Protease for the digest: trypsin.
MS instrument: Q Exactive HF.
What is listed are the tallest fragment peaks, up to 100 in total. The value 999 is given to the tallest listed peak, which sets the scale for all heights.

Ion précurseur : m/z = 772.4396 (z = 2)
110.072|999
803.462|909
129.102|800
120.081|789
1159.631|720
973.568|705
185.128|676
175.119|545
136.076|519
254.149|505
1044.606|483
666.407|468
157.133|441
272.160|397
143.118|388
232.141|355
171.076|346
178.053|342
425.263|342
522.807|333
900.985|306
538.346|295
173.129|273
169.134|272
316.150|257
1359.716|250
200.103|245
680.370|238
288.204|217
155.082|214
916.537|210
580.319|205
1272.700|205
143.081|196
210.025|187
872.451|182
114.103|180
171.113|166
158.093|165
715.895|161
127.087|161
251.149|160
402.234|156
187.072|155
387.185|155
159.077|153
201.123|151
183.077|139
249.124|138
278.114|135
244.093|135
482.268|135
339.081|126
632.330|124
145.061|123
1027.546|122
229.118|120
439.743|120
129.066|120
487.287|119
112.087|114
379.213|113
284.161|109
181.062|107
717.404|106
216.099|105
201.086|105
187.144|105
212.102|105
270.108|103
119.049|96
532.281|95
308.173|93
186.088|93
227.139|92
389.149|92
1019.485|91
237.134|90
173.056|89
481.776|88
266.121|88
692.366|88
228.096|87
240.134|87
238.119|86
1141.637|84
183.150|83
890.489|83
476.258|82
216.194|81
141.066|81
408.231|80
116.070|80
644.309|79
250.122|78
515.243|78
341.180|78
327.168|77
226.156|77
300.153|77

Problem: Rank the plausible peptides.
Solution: LASLDAGLHQLHIR
Confidence: 99%

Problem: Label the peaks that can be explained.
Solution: 110.072 [imm(H)], 803.462 [y6], 1159.631 [y10], 973.568 [y8], 185.128 [b2], 175.119 [y1], 254.149 [b3-H2O], 1044.606 [y9], 666.407 [y5], 157.133 [a2], 272.160 [b3], 143.118 [int. GL-CO], 425.263 [y3], 522.807 [y9 2+], 538.346 [y4], 173.129 [int. SL-CO], 316.150 [int. SLD], 680.370 [y12 2+], 288.204 [y2], 916.537 [y7], 580.319 [y10 2+], 171.113 [int. GL], 158.093 [y1-NH3], 715.895 [y13 2+], 251.149 [int. LH], 187.072 [int. DA], 387.185 [int. ASLD], 159.077 [int. AS], 201.123 [int. SL], 244.093 [int. DAG], 229.118 [int. LD], 439.743 [b9 2+], 129.066 [int. AG], 487.287 [y8 2+], 112.087 [imm(R-NH3)], 308.173 [int. GLH], 141.066 [int. AS-H2O], 408.231 [y3-NH3], 300.153 [int. LDA]

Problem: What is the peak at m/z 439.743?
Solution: m/z 439.743, ion b9 2+, the first 9 residues (LASLDAGLH), charge 2+.